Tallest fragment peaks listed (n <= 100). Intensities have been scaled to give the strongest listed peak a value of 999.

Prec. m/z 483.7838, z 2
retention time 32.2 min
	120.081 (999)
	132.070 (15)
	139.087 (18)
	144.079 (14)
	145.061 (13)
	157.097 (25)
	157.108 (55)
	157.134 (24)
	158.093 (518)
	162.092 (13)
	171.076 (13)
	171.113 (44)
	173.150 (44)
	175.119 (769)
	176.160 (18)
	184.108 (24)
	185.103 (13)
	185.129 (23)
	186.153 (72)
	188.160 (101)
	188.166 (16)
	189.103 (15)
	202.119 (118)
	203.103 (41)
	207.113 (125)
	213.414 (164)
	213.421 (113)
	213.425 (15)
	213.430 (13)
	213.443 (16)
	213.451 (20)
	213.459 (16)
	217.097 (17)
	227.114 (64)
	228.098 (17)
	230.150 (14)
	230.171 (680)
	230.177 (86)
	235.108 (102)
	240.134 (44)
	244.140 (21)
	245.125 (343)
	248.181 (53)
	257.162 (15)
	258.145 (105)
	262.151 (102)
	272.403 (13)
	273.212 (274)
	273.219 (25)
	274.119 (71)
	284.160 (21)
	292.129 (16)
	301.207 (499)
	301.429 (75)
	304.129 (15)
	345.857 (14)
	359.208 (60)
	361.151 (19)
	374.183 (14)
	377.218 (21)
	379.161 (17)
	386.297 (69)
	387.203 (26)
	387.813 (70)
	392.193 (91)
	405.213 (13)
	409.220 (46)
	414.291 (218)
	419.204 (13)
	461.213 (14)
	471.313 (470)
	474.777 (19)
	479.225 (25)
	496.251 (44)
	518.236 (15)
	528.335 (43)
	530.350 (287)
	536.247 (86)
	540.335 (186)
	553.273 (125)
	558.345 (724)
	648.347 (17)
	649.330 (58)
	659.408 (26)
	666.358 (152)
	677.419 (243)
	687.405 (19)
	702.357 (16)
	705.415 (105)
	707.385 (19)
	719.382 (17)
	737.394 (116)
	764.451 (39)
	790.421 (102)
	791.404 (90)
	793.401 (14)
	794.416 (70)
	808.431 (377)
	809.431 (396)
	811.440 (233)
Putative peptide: (tmt)-ALGSFSR (99%)
Molecular formula: C40[13C]4H72N11[15N]O12; Monoisotopic mass: 965.5497 Da; Explained intensity: 71%; Cleavages seen: 6 of 6; Taxon: Mus musculus
Labelled peaks:
  120.081 Imm-F
  145.061 int(GS)
  157.108 y1-H2O
  158.093 y1-NH3
  171.113 int(LG)
  175.119 y1
  207.113 int(SF-CO)
  217.097 int(SF-H2O)
  230.171 cleaved tag
  235.108 int(SF)
  240.134 int(LGS-H2O)
  244.140 y2-H2O
  245.125 y2-NH3
  258.145 int(LGS)
  262.151 y2
  273.212 a1
  274.119 int(GSF-H2O)
  292.129 int(GSF)
  301.207 b1
  379.161 int(GSFS)
  386.297 a2
  392.193 y3-NH3
  405.213 int(LGSF)
  409.220 y3
  414.291 b2
  471.313 b3
  474.777 precursor-H2O++
  479.225 y4-NH3
  496.251 y4
  530.350 a4
  536.247 y5-NH3
  540.335 b4-H2O
  553.273 y5
  558.345 b4
  648.347 y6-H2O
  649.330 y6-NH3
  666.358 y6
  677.419 a5
  687.405 b5-H2O
  705.415 b5

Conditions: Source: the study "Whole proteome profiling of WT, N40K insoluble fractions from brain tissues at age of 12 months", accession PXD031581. The origin of the sample is Mus musculus. Recorded for this sample: run type: fraction series; material: hippocampus; time: 12 months of age; extract: RIPA-insoluble fraction (8 M urea, 2% SDS); tmt mix: wild type and N40K transgenic; fraction: 15. The digesting enzyme was trypsin. Acquisition: HCD on Q Exactive HF.